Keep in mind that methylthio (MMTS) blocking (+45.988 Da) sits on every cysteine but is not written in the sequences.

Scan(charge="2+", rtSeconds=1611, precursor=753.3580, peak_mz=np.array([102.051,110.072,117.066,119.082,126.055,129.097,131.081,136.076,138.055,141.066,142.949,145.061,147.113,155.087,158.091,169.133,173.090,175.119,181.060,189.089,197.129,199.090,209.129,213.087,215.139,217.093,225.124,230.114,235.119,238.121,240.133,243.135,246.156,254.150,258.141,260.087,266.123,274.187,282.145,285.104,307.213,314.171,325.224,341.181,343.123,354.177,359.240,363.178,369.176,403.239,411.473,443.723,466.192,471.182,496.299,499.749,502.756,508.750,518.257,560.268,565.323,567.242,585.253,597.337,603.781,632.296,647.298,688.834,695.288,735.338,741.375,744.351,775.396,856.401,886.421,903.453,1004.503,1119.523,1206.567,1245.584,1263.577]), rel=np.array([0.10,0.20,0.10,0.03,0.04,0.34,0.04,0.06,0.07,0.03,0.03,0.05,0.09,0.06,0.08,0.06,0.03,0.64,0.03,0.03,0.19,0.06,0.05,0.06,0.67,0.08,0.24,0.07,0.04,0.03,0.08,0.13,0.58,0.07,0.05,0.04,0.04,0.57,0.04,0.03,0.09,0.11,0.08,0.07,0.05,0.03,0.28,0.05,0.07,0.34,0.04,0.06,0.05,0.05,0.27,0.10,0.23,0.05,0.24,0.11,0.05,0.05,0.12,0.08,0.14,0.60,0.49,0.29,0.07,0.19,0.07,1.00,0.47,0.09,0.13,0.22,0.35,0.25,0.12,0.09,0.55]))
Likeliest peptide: ELGSDTQKEDEVR (0.99)
Chemical formula: C60H100N18O27
Theoretical neutral mass: 1504.7005 Da
Mass error: +0.6 ppm
Bond coverage: 11 of 12
Measured neutral mass: 1504.701 Da
Order not fixed by the main ion series: D10-E11
What each peak is: int GS-CO at 117.07 | int GS at 145.06 | y1-NH3 at 158.09 | y1 at 175.12 | a2 at 215.14 | b2-H2O at 225.12 | int TQ at 230.11 | b2 at 243.14 | int GSD at 260.09 | y2 at 274.19 | b3-H2O at 282.15 | b4-H2O at 369.18 | y7-NH3^2 at 443.72 | y8^2 at 502.76 | y4 at 518.26 | y9^2 at 560.27 | b6-H2O at 585.25 | y10^2 at 603.78 | y11^2 at 632.30 | y5 at 647.30 | y12^2 at 688.83 | prec-H2O^2 at 744.35 | y6 at 775.40 | y7-NH3 at 886.42 | y7 at 903.45 | y8 at 1004.50 | y9 at 1119.52 | y10 at 1206.57 | y11-H2O at 1245.58 | y11 at 1263.58

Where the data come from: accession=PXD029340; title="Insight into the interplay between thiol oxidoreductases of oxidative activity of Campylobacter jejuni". The sample was taken from Campylobacter jejuni subsp. jejuni 81116. Recorded for this sample: strain: 81116; genome: CP000814; material: cells; extract: periplasmic proteins (osmotic shock, TCA precipitation); medium: BHI with 5% fetal bovine serum; time: 16-18 h; setting: microaerobic, 37 °C. Digested with trypsin. Data acquired on Q Exactive.